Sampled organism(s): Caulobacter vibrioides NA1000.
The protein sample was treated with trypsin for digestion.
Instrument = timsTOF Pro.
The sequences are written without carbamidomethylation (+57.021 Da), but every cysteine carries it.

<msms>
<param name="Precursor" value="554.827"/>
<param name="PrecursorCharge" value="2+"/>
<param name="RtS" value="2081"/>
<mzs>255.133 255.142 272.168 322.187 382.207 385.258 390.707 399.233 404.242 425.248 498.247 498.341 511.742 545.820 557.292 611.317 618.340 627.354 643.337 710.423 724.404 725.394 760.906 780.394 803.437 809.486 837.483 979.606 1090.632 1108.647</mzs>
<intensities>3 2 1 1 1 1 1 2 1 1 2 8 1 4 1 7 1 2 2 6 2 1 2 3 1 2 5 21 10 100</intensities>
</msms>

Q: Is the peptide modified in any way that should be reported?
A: Nope.

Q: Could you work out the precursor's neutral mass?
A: Multiplying (m/z − 1.00728) by 2 gives a neutral mass of 1107.639 Da.

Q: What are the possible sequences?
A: EIRPDLLPR
Confidence in the match: 99%
Other contenders: -

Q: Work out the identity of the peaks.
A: parent 1108.647; y8 979.606; y4 498.341; b5 611.317; y6 710.423; b7 837.483; parent-H2O++ 545.820; y2-NH3 255.142; b6 724.404; a7 809.486; b3 399.233; y3 385.258; y2 272.168; y7-NH3++ 425.248; b3-NH3 382.207

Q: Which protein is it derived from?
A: MerR-family transcriptional regulator (CCNA_00079, A0A0H3C4F7), residues 129 to 137.

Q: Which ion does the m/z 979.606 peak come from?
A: mz=979.606; ion=y8; description=the last 8 residues (IRPDLLPR), charge 1+